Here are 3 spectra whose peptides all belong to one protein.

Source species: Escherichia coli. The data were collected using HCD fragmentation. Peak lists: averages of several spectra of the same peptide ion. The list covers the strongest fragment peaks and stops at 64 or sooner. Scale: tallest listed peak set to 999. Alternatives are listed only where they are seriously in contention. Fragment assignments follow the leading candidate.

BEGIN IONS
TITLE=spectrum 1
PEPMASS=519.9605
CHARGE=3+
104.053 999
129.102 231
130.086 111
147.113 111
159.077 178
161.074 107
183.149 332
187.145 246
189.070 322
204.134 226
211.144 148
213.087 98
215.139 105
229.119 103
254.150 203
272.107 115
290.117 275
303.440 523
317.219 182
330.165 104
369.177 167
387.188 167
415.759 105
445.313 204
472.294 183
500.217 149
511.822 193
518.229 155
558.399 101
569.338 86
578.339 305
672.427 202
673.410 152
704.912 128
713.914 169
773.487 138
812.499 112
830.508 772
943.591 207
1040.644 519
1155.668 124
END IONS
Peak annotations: y1 (147.113); y2 (204.134); y3 (317.219); y4 (445.313); y5 (558.399); y7 (773.487); y8 (830.508); y8^2 (415.759); y9 (943.591); y9^2 (472.294); y10 (1040.644); y11 (1155.668); y11^2 (578.339); y14^2 (713.914); b2 (189.070); b3 (290.117); b5 (518.229); y1-18 (129.102); y1-17 (130.086); y8-18 (812.499); y10-18^2 (511.822); y11-18^2 (569.338); y14-18^2 (704.912); b3-18 (272.107); b5-18 (500.217); a2 (161.074); int GT (159.077); int PL-28 (183.149); int TL-28 (187.145); int PL (211.144); int DP (213.087); int TL (215.139); int LD (229.119); int TLD (330.165); int GTLD (387.188); imm. M (104.053)
Candidates:
#1 MGTLDPLGTNIKLGK 99%

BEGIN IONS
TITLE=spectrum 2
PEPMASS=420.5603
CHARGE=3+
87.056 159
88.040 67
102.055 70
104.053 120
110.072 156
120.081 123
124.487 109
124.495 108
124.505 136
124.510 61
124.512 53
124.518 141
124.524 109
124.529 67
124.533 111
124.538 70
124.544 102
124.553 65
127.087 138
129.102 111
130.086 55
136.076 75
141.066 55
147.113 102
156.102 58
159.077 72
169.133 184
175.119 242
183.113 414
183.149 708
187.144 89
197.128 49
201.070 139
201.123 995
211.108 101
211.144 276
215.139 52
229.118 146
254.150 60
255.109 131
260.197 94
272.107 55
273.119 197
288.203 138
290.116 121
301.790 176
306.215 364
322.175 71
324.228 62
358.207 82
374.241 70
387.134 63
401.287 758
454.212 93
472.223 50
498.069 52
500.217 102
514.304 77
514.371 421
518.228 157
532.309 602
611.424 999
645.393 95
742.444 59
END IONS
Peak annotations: y1 (147.113); y2 (260.197); y3 (374.241); y5 (532.309); y6 (645.393); y7 (742.444); b3 (290.116); b5 (518.228); y1-18 (129.102); y1-17 (130.086); b3-18 (272.107); b5-18 (500.217); imm. N (87.056); imm. D (88.040); imm. M (104.053)
Candidates:
#1 MGTLDPLGTNIK 99%

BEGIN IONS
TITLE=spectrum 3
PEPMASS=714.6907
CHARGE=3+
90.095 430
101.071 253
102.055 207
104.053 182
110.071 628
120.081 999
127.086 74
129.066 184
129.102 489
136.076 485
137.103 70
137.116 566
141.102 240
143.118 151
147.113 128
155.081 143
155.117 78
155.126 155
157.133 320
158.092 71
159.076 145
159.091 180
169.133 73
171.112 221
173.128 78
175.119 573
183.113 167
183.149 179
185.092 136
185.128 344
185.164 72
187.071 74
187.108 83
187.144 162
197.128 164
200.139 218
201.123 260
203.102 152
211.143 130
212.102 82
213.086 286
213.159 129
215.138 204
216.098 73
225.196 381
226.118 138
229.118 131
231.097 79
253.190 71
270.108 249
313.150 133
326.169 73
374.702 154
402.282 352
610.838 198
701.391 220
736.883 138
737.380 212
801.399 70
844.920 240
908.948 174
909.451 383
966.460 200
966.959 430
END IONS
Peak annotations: y1 (175.119); y3 (402.282); y6 (701.391); y10^2 (610.838); y12^2 (736.883); y13^2 (801.399); y14^2 (844.920); y16^2 (908.948); y17^2 (966.460); b2 (211.143); b3 (326.169); y1-17 (158.092); a2 (183.149); int GAS (216.098); int PDG (270.108); imm. E (102.055); imm. H (110.071); imm. Y (136.076); y12^2 13C (737.380); y17^2 13C (966.959)
Candidates:
#1 LPDGASEHDYSLRPSDVKR 99%

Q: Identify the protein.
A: High-affinity zinc uptake system protein ZnuA (znuA, P39172).

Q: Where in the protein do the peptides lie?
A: LPDGASEHDYSLRPSDVKR (53-71), MGTLDPLGTNIK (275-286), MGTLDPLGTNIKLGK (275-289).

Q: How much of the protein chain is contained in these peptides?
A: Covered: 34 of 310 residues = 11%.